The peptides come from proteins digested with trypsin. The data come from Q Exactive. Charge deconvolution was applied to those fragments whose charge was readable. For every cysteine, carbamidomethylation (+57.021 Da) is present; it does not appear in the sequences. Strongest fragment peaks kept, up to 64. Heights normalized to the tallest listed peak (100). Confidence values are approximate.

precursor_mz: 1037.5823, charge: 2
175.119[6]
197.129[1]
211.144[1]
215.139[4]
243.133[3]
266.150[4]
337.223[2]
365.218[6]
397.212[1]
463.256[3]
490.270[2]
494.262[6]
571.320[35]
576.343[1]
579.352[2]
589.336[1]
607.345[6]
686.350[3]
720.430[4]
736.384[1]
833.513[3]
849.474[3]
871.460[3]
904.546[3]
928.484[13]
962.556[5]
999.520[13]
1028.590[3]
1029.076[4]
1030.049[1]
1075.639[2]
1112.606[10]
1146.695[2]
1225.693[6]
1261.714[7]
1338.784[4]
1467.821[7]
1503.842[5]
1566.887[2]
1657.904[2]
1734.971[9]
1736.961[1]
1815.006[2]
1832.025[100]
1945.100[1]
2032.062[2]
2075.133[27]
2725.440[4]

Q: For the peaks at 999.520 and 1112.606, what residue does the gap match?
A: The gap is 113.086, which matches leucine or isoleucine (L/I), residue mass 113.084.

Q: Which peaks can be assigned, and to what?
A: y1 at 175.12; y5 at 571.32; y6 at 686.35; y8 at 871.46; y9 at 928.48; y10 at 999.52; y11 at 1112.61; y12 at 1225.69; y13 at 1338.78; y14 at 1467.82; y15 at 1566.89; y17 at 1734.97; y18 at 1832.03; y19 at 1945.10; b2 at 243.13; b6 at 607.35; b7 at 736.38; b8 at 849.47; b9 at 962.56; b10 at 1075.64; b15 at 1503.84; y18-NH3 at 1815.01; b5-H2O at 490.27; b6-H2O at 589.34; a2 at 215.14; a6 at 579.35; precursor-NH3^2 at 1029.08; int LP at 211.14; int PPA at 266.15; int PPAV at 365.22; int PPAVE at 494.26

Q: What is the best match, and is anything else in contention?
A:
1. ELPPAVELLLAGGKDPLADR (confidence 0.99)

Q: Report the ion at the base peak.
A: m/z: 1832.025 | Ion: y18 | Description: the last 18 residues (PPAVELLLAGGKDPLADR), charge 1+

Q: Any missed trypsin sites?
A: Yes: after K14 (1 in all).

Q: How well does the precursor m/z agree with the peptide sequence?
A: Expected m/z 1037.5808; deviation +1.5 ppm.